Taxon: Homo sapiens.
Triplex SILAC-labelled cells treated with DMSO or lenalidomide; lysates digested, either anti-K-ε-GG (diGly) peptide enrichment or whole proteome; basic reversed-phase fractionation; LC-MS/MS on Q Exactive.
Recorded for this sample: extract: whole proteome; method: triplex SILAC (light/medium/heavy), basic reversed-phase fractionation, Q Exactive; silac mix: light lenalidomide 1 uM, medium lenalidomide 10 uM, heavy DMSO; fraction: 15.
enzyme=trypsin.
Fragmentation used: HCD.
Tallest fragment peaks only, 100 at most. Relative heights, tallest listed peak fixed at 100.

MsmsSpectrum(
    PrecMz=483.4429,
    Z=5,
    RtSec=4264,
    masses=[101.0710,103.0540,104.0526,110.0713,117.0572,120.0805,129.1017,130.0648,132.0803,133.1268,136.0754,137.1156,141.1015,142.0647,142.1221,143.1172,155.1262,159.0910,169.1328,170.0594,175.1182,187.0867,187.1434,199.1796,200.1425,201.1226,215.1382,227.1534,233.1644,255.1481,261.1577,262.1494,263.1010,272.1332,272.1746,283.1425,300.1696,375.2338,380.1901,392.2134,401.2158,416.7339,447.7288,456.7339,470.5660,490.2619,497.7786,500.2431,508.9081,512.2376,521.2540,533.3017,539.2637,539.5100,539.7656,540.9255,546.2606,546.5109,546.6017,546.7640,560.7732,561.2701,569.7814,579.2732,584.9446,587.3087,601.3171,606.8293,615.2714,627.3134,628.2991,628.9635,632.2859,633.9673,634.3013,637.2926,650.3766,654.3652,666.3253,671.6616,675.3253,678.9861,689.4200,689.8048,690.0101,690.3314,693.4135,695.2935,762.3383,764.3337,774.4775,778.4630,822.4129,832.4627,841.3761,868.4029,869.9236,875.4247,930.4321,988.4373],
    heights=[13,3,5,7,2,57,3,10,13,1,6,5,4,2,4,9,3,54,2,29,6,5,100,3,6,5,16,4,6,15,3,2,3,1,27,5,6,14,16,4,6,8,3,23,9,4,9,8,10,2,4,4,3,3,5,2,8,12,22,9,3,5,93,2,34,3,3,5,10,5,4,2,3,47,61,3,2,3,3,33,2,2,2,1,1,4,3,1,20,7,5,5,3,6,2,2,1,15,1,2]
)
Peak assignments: {"imm H": 110.0713, "imm F": 120.0805, "imm W": 159.0910, "y1": 175.1182, "a2": 187.1434, "int. LS": 201.1226, "b2": 215.1382, "int. LF-CO": 233.1644, "int. LF": 261.1577, "y2": 262.1494, "int. FD": 263.1010, "int. DR": 272.1332, "int. LW-CO": 272.1746, "int. LW": 300.1696, "y3": 375.2338, "y9(3+)": 380.1901, "y6(2+)": 392.2134, "b3": 401.2158, "y7-H2O(2+)": 447.7288, "y7(2+)": 456.7339, "y11(3+)": 470.5660, "y4": 490.2619, "int. DIDR": 500.2431, "y12(3+)": 508.9081, "y8(2+)": 521.2540, "y13(3+)": 546.6017, "y9-H2O(2+)": 560.7732, "y9-NH3(2+)": 561.2701, "y9(2+)": 569.7814, "y14(3+)": 584.9446, "y5": 627.3134, "y15(3+)": 633.9673, "y15(3+) iso1": 634.3013, "y16(3+)": 671.6616, "int. PEERHD": 764.3337, "y14-NH3(2+)": 868.4029}
Peptide matches: {"TLWLFDIDRDPEERHDLSR": "firm, 99%"}
PTMs: none
Theoretical neutral mass: 2412.1822 Da
Precursor error: -1.7 ppm
Intensity explained: 68%
Bonds covered: 16 of 18
Residues whose order the peaks leave open: T1-L2, R9-D10